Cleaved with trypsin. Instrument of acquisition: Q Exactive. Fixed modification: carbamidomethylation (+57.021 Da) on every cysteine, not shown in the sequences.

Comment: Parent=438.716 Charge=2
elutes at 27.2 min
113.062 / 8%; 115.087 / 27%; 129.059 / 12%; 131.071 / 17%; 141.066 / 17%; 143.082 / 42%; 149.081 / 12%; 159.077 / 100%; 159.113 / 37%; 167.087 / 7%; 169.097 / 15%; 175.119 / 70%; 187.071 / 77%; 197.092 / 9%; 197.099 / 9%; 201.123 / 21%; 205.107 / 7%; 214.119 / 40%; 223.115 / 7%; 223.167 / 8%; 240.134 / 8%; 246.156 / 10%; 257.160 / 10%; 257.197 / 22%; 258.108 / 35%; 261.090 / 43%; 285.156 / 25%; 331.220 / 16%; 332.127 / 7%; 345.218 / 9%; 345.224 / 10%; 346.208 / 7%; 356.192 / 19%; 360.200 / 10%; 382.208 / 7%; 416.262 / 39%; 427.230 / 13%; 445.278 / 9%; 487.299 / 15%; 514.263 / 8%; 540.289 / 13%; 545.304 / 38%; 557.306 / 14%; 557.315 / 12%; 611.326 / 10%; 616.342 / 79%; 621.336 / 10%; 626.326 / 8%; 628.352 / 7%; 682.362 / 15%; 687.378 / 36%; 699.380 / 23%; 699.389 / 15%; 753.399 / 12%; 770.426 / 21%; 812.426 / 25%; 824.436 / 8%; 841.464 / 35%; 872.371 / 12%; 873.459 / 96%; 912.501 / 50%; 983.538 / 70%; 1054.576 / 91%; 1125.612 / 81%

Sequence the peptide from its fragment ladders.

The precursor appears at m/z 438.716 with charge 2+; its neutral mass is 875.417 Da.

y series, read from the C-terminus, starting from water plus a proton (19.018):
y1 175.119: +156.101 = R
y2 246.156: +71.037 = A
y3 345.224: +99.068 = V
y4 416.262: +71.038 = A
y5 545.304: +129.042 = E
y6 616.342: +71.038 = A
Difference between MH+ and the last y ion: 260.08 = a gap that could be E + M

b series, read from the N-terminus, starting from a proton (1.007):
b2 261.090: +260.083 = a gap that could be E + M
b3 332.127: +71.037 = A

That gives (260.083 Da)AEAVAR; these steps do not settle the rest.

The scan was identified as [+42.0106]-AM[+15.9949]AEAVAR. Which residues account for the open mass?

Gap 260.083 -> [+42.0106]-AM[+15.9949] (260.083)
Whole peptide: calculated 875.417 Da, measured 875.417.

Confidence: confident
Fragment assignments: y1+ (175.119); b2-CH4SO+ (197.092); y2+ (246.156); b2+ (261.090); b3+ (332.127); y3+ (345.224); y4+ (416.262); y5+ (545.304); y6+ (616.342); y7-CH4SO+ (699.380)